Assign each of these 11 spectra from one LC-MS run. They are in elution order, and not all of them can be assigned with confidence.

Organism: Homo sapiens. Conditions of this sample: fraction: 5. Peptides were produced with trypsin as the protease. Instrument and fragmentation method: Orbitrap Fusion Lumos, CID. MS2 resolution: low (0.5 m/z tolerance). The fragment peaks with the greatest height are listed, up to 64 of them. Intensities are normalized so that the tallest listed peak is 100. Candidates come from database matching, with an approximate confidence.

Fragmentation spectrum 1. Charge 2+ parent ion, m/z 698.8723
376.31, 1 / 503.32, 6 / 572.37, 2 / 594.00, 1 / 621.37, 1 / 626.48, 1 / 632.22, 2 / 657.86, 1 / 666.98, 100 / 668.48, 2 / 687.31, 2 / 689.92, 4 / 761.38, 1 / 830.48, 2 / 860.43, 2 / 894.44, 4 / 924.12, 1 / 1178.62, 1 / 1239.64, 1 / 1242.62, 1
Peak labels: 376.31 (y1) | 503.32 (b3) | 689.92 (prec-H2O(2+)) | 761.38 (b5) | 894.44 (y5)
Putative IDs:
1. (+229.16)-TGDEEM(+15.99)LK(+229.16)	90%
Precursor mass error: -1.5 ppm; Matched intensity: 12%; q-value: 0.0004; Source protein: Transcription elongation factor A protein-like 4 (TCEAL4, Q96EI5); Organism: Homo sapiens; Residues the ladder does not order: T1-D3, M6-L7

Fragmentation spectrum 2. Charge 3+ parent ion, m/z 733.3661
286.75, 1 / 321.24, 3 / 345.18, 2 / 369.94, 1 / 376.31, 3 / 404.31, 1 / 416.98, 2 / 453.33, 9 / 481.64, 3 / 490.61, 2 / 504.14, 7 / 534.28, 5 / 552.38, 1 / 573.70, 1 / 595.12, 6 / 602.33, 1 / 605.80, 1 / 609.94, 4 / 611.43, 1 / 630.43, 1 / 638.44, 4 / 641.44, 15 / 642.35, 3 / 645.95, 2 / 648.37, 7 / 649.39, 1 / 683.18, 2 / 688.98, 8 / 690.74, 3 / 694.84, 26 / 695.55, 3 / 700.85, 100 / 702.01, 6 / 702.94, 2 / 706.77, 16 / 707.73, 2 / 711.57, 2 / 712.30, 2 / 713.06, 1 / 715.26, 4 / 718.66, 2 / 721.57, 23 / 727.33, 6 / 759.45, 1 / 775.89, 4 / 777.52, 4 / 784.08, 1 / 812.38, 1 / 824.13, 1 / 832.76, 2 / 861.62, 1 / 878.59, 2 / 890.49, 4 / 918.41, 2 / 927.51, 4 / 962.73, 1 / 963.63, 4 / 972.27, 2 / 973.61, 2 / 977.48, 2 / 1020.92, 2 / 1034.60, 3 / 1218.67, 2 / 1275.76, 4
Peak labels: 321.24 (b4-H3PO4(2+)) | 345.18 (b1) | 376.31 (y1) | 453.33 (b6-H2O(2+)) | 609.94 (y10(2+)) | 638.44 (y11(2+)) | 641.44 (b4-H3PO4) | 642.35 (b4-H3PO4 isotope) | 648.37 (y4) | 649.39 (y4 isotope) | 700.85 (prec-H3PO4(3+)) | 721.57 (y13-H2O(2+)) | 775.89 (b13(2+)) | 777.52 (y5) | 890.49 (y6) | 927.51 (y16(2+)) | 977.48 (y7) | 1034.60 (y8) | 1218.67 (y10) | 1275.76 (y11)
Putative IDs:
1. (+229.16)-DARS(+79.97)PSGPSGSLENGTK(+229.16)	90%
2. (+229.16)-DARSPS(+79.97)GPSGSLENGTK(+229.16)	5%
Localization is not certain.
Precursor mass error: -0.8 ppm; Matched intensity: 58%; Source protein: Tripartite motif-containing protein 29 (TRIM29, Q14134); Organism: Homo sapiens; Residues the ladder does not order: A2-S6, P8-S9, N14-T16

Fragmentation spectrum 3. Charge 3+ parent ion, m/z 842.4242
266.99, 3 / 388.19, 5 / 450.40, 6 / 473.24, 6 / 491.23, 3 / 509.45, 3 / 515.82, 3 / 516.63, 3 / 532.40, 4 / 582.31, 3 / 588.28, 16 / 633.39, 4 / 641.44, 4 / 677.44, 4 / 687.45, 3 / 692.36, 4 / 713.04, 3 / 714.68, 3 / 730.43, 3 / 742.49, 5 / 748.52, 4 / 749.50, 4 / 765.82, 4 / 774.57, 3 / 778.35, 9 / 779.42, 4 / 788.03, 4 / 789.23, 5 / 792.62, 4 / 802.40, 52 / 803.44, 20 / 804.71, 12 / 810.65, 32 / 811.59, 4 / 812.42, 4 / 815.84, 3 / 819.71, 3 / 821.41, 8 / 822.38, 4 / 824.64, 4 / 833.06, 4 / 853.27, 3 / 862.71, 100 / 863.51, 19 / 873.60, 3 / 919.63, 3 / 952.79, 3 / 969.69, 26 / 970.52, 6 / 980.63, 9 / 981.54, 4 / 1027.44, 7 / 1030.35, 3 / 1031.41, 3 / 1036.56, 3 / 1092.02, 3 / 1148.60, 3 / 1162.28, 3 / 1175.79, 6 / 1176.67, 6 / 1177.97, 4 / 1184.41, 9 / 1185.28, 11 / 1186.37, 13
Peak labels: 473.24 (b2) | 532.40 (y2) | 588.28 (b3) | 677.44 (y9(2+)) | 687.45 (b4) | 713.04 (y10(2+)) | 748.52 (y11(2+)) | 774.57 (y4) | 802.40 (b5) | 803.44 (b5 isotope) | 862.71 (y13(2+)) | 969.69 (y15(2+)) | 1030.35 (b7)
Putative IDs:
1. (+229.16)-NEDVDPMAASAEYELEK(+229.16)R	99%
Precursor mass error: -0.5 ppm; Matched intensity: 46%; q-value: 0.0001; Source protein: Neurabin-2 (PPP1R9B, Q96SB3); Organism: Homo sapiens; Residues the ladder does not order: N1-E2, P6-M7, S10-E14, L15-E16, K17-R18

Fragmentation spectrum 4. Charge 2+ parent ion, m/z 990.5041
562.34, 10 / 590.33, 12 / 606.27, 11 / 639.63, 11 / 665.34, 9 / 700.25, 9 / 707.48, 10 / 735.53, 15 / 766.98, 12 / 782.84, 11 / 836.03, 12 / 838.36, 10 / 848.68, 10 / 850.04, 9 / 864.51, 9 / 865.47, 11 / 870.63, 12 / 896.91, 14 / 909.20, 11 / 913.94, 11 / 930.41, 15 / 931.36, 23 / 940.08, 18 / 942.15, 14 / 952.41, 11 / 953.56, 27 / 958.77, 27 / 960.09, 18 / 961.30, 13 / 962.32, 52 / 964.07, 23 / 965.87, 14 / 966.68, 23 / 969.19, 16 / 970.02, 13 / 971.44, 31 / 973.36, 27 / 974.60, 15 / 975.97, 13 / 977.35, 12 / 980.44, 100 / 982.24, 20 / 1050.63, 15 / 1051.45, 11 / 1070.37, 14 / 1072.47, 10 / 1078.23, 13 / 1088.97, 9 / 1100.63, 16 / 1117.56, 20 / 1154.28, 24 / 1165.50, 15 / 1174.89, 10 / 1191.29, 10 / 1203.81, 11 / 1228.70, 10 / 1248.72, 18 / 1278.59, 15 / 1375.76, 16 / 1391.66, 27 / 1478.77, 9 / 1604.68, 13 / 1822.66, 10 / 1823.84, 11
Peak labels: 590.33 (y5) | 606.27 (b3) | 707.48 (a4) | 735.53 (b4) | 864.51 (b5) | 930.41 (y8) | 1050.63 (b6) | 1051.45 (b6 isotope) | 1228.70 (y10-NH3)
Putative IDs:
1. (+229.16)-FTQEEWNLLSEAQR	90%
Precursor mass error: -0.8 ppm; Matched intensity: 10%; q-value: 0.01; Residues the ladder does not order: F1-Q3, N7-L9, S10-R14

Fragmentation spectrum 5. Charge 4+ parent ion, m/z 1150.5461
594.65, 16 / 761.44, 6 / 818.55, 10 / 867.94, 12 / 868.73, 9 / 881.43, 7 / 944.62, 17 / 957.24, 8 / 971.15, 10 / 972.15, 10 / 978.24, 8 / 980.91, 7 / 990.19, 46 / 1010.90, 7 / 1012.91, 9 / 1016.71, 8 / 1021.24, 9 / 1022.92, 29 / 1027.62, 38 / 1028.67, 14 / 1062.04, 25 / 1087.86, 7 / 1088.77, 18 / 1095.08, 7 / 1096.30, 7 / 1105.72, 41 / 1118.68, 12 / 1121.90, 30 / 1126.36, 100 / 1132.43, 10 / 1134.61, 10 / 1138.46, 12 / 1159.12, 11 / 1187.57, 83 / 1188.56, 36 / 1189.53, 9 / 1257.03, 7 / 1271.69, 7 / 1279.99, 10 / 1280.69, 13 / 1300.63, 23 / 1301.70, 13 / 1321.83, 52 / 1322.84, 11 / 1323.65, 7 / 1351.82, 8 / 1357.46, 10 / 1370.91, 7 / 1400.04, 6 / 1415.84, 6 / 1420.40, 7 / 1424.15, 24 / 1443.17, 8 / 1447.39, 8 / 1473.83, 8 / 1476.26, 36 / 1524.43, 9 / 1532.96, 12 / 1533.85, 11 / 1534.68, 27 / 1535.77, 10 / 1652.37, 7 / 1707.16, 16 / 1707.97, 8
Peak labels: 761.44 (y7) | 944.62 (b8) | 1016.71 (y25(3+)) | 1021.24 (y18(2+)) | 1027.62 (b9-H2O) | 1028.67 (b9-H2O isotope) | 1126.36 (prec-H3PO4(4+)) | 1187.57 (y11) | 1188.56 (y11 isotope) | 1257.03 (y31(3+)) | 1279.99 (y20(2+) or b20(2+)) | 1300.63 (y12) | 1301.70 (y12 isotope) | 1321.83 (b21-H3PO4(2+)) | 1424.15 (y23(2+)) | 1473.83 (y24(2+)) | 1524.43 (y25(2+) or b24-H2O(2+)) | 1534.68 (y14) | 1707.16 (b27(2+))
Putative IDs:
1. (+229.16)-AAPPPPALTPDS(+79.97)QTVDSSC(+57.02)K(+229.16)T(+79.97)PEVSFLPEEATEEAGVR	15%
2. (+229.16)-AAPPPPALTPDS(+79.97)QTVDSS(+79.97)C(+57.02)K(+229.16)TPEVSFLPEEATEEAGVR	10%
3. (+229.16)-AAPPPPALTPDS(+79.97)QTVDS(+79.97)SC(+57.02)K(+229.16)TPEVSFLPEEATEEAGVR	10%
4. (+229.16)-AAPPPPALT(+79.97)PDSQTVDSSC(+57.02)K(+229.16)T(+79.97)PEVSFLPEEATEEAGVR	5%
Localization is not certain.

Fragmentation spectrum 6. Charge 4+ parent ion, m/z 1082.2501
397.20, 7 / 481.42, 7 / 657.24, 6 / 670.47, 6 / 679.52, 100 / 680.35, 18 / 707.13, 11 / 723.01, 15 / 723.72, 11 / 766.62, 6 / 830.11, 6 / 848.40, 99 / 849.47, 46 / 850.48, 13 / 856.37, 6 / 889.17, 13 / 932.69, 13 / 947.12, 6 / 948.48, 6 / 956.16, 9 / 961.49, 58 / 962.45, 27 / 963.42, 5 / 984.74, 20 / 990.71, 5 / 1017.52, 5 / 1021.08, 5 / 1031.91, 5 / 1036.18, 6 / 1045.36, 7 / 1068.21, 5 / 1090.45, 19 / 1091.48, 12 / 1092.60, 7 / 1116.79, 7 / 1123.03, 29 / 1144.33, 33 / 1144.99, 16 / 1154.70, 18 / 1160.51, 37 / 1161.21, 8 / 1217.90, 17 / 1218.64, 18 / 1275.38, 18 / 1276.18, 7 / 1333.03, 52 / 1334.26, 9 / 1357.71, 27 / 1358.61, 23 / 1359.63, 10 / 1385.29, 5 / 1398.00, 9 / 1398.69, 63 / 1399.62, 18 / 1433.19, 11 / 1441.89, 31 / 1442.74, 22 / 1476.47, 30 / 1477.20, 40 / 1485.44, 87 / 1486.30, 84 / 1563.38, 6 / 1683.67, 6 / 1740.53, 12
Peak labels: 481.42 (y8(2+)) | 679.52 (y12(2+)) | 707.13 (b11(2+)) | 723.01 (y13(2+)) | 766.62 (y14(2+)) | 848.40 (y7) | 849.47 (y7 isotope) | 856.37 (b6) | 947.12 (y17(2+)) | 961.49 (y8) | 962.45 (y8 isotope) | 1090.45 (y9) | 1091.48 (y9 isotope) | 1144.33 (b18(2+)) | 1217.90 (b19(2+)) | 1218.64 (y21-H2O(2+)) | 1275.38 (b20(2+)) | 1333.03 (b21(2+)) | 1357.71 (y12) | 1358.61 (y12 isotope) | 1398.00 (b22(2+)) | 1441.89 (b23(2+)) | 1485.44 (b24(2+)) | 1683.67 (b28(2+))
Putative IDs:
1. (+229.16)-DPSVDITQDLVDESEEERFDDMSSPGLELPSC(+57.02)ELSR	90%
Precursor mass error: +0.8 ppm; Matched intensity: 54%; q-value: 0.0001; Source protein: Serine/threonine-protein phosphatase 4 regulatory subunit 3A (PPP4R3A, Q6IN85); Organism: Homo sapiens; Residues the ladder does not order: D1-I6, T7-V11, D12-R18, P25-L27, P30-R36

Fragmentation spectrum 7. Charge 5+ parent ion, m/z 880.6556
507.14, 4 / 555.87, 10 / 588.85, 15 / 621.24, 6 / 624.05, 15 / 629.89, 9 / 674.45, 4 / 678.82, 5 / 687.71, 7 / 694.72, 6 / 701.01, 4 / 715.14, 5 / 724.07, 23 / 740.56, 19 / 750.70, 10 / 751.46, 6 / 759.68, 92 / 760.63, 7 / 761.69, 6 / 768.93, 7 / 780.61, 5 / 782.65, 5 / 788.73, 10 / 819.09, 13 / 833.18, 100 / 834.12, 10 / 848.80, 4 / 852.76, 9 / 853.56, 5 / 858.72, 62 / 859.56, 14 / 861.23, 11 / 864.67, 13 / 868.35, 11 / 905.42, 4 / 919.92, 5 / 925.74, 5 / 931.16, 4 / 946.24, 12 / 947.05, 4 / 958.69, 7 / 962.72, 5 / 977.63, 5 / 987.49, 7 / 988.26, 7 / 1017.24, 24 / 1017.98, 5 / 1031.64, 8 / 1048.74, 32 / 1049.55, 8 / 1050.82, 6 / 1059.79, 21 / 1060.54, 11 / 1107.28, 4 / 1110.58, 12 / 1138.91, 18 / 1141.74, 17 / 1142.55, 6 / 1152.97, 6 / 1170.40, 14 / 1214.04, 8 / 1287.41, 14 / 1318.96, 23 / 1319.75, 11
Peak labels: 624.05 (b7(2+)) | 674.45 (b8(2+)) | 724.07 (b9(2+)) | 740.56 (b3-NH3) | 759.68 (b10(2+)) | 833.18 (b11(2+)) | 931.16 (b13(2+)) | 1048.74 (y16(2+)) | 1059.79 (b16(2+)) | 1141.74 (y17(2+)) | 1170.40 (y18(2+)) | 1318.96 (y21(2+))
Putative IDs:
1. (+229.16)-K(+229.16)IGYNPDTVAFVPISGWNGDNMLEPSANM(+15.99)PWFK(+229.16)	80%
2. (+229.16)-K(+229.16)IGYNPDTVAFVPISGWNGDNM(+15.99)LEPSANMPWFK(+229.16)	15%
Localization is not certain.

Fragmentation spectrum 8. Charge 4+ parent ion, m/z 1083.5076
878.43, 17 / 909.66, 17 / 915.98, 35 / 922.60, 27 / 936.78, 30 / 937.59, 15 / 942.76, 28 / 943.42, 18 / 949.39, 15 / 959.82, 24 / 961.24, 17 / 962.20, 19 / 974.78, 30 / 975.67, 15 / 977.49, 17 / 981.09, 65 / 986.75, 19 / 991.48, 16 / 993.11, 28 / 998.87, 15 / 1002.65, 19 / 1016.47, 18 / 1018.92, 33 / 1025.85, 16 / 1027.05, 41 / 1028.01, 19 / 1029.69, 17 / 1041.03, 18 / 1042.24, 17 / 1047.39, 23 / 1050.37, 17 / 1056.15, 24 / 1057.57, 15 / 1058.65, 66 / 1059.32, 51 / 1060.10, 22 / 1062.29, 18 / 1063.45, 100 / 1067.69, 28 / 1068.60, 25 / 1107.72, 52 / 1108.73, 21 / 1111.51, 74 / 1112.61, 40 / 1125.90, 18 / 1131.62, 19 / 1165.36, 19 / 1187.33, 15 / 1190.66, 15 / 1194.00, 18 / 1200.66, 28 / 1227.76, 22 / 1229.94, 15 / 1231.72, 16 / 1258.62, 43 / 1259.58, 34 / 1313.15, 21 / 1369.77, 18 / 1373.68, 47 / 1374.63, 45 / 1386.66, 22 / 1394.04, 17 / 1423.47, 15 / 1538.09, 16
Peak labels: 1059.32 (y19(2+)) | 1111.51 (y9) | 1112.61 (y9 isotope) | 1258.62 (y10) | 1259.58 (y10 isotope) | 1369.77 (b11) | 1373.68 (y11) | 1374.63 (y11 isotope) | 1423.47 (b25(2+))
Putative IDs:
1. (+229.16)-SLGQNPTEAELQDM(+15.99)INEVDADGNGTIDFPEFLTM(+15.99)MAR	45%
2. (+229.16)-SLGQNPTEAELQDM(+15.99)INEVDADGNGTIDFPEFLTMM(+15.99)AR	45%
Localization is not certain.
Source protein: Calmodulin-1 (CALM1, P0DP23); Organism: Homo sapiens

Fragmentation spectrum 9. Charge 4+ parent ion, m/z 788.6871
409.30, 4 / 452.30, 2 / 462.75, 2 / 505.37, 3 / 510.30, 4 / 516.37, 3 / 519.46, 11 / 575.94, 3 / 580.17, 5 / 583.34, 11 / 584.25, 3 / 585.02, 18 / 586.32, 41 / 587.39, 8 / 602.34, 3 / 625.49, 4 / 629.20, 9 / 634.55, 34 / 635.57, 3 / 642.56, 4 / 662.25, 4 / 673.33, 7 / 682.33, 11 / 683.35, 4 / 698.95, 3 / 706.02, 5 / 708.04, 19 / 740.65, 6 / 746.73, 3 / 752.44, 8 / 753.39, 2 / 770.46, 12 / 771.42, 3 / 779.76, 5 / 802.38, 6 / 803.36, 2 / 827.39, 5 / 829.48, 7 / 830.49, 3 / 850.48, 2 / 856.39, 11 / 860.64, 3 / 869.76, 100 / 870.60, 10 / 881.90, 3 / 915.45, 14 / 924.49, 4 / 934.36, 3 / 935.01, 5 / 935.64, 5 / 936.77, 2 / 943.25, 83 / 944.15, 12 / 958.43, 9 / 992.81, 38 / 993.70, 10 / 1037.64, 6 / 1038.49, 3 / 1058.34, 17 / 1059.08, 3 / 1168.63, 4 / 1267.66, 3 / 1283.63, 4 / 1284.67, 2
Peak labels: 409.30 (y3) | 510.30 (y4) | 519.46 (b8(2+)) | 585.02 (b9(2+) or y10-H2O(2+)) | 586.32 (b3) | 587.39 (b3 isotope) | 629.20 (y14(3+)) | 634.55 (b10(2+)) | 673.33 (y5) | 708.04 (b11(2+)) | 752.44 (b5-H2O) | 770.46 (b5) | 771.42 (b5 isotope) | 802.38 (y6) | 803.36 (y6 isotope) | 856.39 (y21(3+)) | 869.76 (y13(2+)) | 915.45 (y7) | 924.49 (b7) | 943.25 (y14(2+)) | 992.81 (y15(2+)) | 1037.64 (b8) | 1038.49 (b8 isotope) | 1058.34 (y16(2+)) | 1267.66 (b10) | 1283.63 (y11) | 1284.67 (y11 isotope)
Putative IDs:
1. (+229.16)-DQIPSPGLMVFPK(+229.16)PVTALEYTFSR	99%
Precursor mass error: -0.0 ppm; Matched intensity: 73%; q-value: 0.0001; Source protein: Sodium/potassium-transporting ATPase subunit beta-3 (ATP1B3, P54709); Organism: Homo sapiens; Residues the ladder does not order: D1-I3, P4-S5, P6-G7, P12-K13, P14-A17, F22-R24

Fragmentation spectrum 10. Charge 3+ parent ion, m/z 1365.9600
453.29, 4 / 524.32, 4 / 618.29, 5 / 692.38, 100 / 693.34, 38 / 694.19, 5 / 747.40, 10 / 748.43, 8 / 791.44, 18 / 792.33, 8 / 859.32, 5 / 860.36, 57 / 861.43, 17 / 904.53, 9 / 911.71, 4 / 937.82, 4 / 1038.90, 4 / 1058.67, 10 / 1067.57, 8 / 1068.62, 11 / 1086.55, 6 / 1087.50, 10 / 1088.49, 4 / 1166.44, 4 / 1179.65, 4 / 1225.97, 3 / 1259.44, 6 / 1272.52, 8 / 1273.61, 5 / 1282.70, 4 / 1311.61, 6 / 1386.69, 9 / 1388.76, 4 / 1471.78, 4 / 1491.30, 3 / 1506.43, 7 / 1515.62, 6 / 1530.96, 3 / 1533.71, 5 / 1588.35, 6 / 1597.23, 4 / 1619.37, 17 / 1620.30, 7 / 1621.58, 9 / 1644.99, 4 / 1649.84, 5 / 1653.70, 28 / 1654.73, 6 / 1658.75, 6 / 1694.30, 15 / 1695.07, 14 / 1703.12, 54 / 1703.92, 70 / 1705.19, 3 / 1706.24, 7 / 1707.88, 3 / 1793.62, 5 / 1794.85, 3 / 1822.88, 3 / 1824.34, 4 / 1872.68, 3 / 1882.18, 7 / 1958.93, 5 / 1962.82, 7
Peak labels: 453.29 (y3) | 524.32 (y4) | 618.29 (b3) | 692.38 (y6) | 693.34 (y6 isotope) | 747.40 (b4) | 791.44 (y7) | 792.33 (y7 isotope) | 860.36 (b5) | 861.43 (b5 isotope) | 904.53 (y8) | 937.82 (y17(2+)) | 1058.67 (y19(2+)) | 1067.57 (y9) | 1068.62 (b7-H2O) | 1086.55 (b7) | 1272.52 (b8) | 1273.61 (b8 isotope) | 1386.69 (b9) | 1533.71 (b10) | 1653.70 (b27(2+)) | 1658.75 (y15) | 1703.12 (b28(2+)) | 1962.82 (b15-H2O)
Putative IDs:
1. (+229.16)-C(+57.02)VEELPEWNFDGSSTLQSEGSNSDMYLVPAAMFR	99%
Precursor mass error: +1.0 ppm; Matched intensity: 60%; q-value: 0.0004; Source protein: Glutamine synthetase (GLUL, P15104); Organism: Homo sapiens; Residues the ladder does not order: C1-E3, P6-E7, D11-T15, L16-Q17, S18-E19, G20-M25, P29-A30, M32-R34

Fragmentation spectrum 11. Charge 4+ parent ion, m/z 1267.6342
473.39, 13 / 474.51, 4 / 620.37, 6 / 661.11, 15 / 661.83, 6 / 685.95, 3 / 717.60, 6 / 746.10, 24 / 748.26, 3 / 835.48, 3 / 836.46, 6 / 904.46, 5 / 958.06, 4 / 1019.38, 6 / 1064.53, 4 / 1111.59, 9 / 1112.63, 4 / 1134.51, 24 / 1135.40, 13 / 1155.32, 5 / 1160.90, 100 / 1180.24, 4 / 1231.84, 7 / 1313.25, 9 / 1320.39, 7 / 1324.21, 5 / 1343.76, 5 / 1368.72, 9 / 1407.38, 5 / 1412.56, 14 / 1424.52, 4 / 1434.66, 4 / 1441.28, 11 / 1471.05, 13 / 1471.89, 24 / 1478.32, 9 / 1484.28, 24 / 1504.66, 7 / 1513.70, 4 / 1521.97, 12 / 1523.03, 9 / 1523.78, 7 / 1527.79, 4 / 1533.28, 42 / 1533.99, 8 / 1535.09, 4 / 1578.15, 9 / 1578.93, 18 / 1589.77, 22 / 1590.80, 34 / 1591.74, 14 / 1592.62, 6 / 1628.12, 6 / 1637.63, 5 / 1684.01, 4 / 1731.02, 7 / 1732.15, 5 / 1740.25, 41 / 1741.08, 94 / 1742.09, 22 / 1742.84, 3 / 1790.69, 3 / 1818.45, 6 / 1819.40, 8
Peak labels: 473.39 (y2) | 474.51 (y2 isotope) | 620.37 (y3) | 661.11 (b9(2+)) | 746.10 (b11(2+)) | 835.48 (y5) | 904.46 (b6) | 1019.38 (b7) | 1111.59 (y7) | 1112.63 (y7 isotope) | 1134.51 (b8) | 1135.40 (b8 isotope) | 1320.39 (b9) | 1343.76 (y9) | 1412.56 (y35(3+)) | 1471.05 (y23(2+)) | 1578.15 (y25(2+)) | 1589.77 (b12) | 1731.02 (y28-H2O(2+)) | 1740.25 (y28(2+))
Putative IDs:
1. (+229.16)-EAM(+15.99)QQADDWLGVPQVITPEEIIHPDVDEHSVMTYLSQFPK(+229.16)	90%
Precursor mass error: -0.2 ppm; Matched intensity: 30%; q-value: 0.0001; Source protein: Filamin-B (FLNB, O75369); Organism: Homo sapiens; Residues the ladder does not order: E1-Q5, L10-G11, P13-V15, I16-T17, P18-V31, M32-T33, Y34-L35, S36-Q37, P39-K40